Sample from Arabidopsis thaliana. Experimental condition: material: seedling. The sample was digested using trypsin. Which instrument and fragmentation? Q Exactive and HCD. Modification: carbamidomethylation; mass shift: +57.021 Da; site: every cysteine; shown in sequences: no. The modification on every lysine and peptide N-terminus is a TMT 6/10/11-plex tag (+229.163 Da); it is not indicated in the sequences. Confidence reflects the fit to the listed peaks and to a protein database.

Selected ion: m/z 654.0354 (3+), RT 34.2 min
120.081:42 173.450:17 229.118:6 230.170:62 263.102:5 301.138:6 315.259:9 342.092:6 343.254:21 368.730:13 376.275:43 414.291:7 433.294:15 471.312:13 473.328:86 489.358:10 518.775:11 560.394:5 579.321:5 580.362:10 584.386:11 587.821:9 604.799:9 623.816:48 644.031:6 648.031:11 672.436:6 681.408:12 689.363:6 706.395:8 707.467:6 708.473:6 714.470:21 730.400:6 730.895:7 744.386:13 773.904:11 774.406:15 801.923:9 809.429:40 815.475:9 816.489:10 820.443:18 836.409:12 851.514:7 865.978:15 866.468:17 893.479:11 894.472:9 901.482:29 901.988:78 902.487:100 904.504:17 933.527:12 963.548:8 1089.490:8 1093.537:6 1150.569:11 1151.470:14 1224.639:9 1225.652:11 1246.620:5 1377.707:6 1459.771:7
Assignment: LAGISSGFFDLQPK + a sodium ion in place of a proton (+21.982 Da) (site open)
Est. probability: 90%
Lower-ranked matches: none in contention
Source protein: Phenylalanine ammonia-lyase 1 (PAL1, P35510)
Location: 249-262
Neutral mass: 1959.084 Da
Fragment assignments: 120.081 (immonium F), 230.170 (tag ion), 315.259 (a1), 343.254 (b1), 376.275 (y1), 414.291 (b2), 471.312 (b3), 473.328 (y2), 648.031 (p-H2O^3), 714.470 (y4), 773.904 (y12^2), 774.406 (y12^2 M+1), 809.429 (y13^2), 815.475 (b7), 1246.620 (b10)